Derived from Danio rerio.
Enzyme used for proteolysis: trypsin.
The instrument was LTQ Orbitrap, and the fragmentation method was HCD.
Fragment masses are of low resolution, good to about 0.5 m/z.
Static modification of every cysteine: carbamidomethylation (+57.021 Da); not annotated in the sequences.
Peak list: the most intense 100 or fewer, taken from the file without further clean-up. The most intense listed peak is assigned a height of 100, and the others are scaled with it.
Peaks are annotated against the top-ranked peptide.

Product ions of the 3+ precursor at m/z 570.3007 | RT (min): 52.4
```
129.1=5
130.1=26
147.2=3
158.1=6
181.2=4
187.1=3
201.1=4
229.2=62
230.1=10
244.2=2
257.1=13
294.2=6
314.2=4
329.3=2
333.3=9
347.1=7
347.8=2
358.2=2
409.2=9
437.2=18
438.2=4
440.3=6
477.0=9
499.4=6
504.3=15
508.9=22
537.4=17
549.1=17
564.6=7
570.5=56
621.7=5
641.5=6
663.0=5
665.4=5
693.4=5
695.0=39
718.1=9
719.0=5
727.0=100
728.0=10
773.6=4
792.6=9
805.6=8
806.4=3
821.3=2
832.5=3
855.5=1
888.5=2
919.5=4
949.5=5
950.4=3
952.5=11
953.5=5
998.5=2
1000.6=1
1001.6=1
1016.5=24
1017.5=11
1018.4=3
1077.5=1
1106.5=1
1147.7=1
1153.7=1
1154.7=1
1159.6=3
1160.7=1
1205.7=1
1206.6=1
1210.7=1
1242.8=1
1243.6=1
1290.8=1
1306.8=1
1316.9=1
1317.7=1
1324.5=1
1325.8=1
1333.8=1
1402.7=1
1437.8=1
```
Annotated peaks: y(1)-NH3 at 130.1, y(1) at 147.2, a(2) at 229.2, b(2) at 257.1, y(2) at 294.2, b(3) at 314.2, b(7)^2+ at 347.1, b(5) at 499.4, y(4) at 504.3, y(9)^2+ at 508.9, prec-H2O^3+ at 564.6, y(12)^2+ at 641.5, a(7) at 665.4, b(7) at 693.4, y(14)-H2O^2+ at 718.1, y(14)^2+ at 727.0, y(15)^2+ at 792.6, y(7) at 832.5, y(8) at 919.5, y(9) at 1016.5, y(9) isotope at 1017.5, y(10) at 1153.7, y(11) at 1210.7
Call: [+26.0157]-VMGNAGHPSSLKPIM[+15.9949]K, 0.85
PTMs: an acetaldehyde adduct on the N-terminus and oxidation on M15
Theoretical neutral mass: 1707.8800 Da
Error: +0.1 ppm
Intensity explained: 53%
Bond coverage: 12 of 15
Precursor neutral mass: 1707.880 Da
Order not shown by the fragments: S10-K12, P13-I14